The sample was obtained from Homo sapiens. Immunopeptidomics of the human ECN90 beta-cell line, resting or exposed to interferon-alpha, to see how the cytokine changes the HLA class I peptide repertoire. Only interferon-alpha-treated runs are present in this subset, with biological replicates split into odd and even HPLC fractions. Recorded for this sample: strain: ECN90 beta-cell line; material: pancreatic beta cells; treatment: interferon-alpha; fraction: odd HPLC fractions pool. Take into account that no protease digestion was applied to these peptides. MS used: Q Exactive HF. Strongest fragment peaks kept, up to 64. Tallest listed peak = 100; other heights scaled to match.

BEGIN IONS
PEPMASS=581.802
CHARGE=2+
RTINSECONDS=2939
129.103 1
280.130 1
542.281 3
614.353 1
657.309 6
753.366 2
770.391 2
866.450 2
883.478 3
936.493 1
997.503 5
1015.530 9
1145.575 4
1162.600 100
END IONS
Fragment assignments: y2 280.13; b4 542.28; b5 657.31; b6 770.39; b7 883.48; b6-NH3 753.37; b7-NH3 866.45; parent 1162.60
Shortlist:
#1 RRNDDIINF | strong
#2 KFFM(ox)SLLNF | very weak
Elemental formula: C49H79N17O16
Intensity explained: 85%
Bond coverage: 4 of 8
From protein: Rap guanine nucleotide exchange factor 1 (RAPGEF1, Q13905)
Location: 1033-1041
Observed mass: 1161.589 Da
Residues the ladder does not order: R1-D4, N8-F9